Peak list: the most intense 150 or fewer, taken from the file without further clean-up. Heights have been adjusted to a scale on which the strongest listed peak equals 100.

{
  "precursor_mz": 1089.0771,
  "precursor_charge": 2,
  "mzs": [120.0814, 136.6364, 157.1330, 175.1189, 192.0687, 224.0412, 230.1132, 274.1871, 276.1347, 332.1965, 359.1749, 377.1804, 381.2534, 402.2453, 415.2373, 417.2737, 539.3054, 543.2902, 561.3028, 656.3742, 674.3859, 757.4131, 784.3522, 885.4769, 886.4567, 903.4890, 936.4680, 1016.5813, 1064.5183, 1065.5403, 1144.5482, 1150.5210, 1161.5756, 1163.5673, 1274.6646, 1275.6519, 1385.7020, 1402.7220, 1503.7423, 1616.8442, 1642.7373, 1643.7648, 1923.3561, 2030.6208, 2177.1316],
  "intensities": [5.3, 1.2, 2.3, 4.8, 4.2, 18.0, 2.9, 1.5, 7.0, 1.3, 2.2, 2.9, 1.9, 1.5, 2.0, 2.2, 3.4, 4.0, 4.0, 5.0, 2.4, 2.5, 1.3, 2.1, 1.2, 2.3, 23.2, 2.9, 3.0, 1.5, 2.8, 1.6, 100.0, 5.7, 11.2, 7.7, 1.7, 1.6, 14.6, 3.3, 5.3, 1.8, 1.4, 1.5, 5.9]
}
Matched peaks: y1 +R at 175.1189, y2 +V at 274.1871, y3 +Q at 402.2453, y4 +H at 539.3054, y8 at 936.4680, y10 +GA at 1064.5183, y11 +P at 1161.5756, y12 +L at 1274.6646, y13 +Q at 1402.7220, y15 +LT at 1616.8442, b3 +ALF at 332.1965, b5 +QT at 561.3028, b6 +L at 674.3859, b8 +TQ at 903.4890, b9 +L at 1016.5813, y11-NH3 at 1144.5482, y13-NH3 at 1385.7020, b5-H2O at 543.2902, b6-H2O at 656.3742, b7-H2O at 757.4131, b8-H2O at 885.4769, b8-NH3 at 886.4567, a2 at 157.1330, parent at 2177.1316, QT internal at 230.1132, FQ internal at 276.1347, FQT internal at 377.1804, F immonium at 120.0814
ID: ALFQTLTQLPGAPGNEHQVR [firm]
Theoretical neutral mass: 2176.1389 Da | Error: +0.3 ppm | Share of listed intensity explained: 74% | Bonds covered: 12 of 19 | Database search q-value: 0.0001 | From protein: Putative aminopeptidase YtoP (ytoP, O34924) | Location: 7-26

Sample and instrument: organism=Bacillus subtilis subsp. subtilis str. 168. Digestion of the proteins employed trypsin. The mass spectrometer was Q Exactive.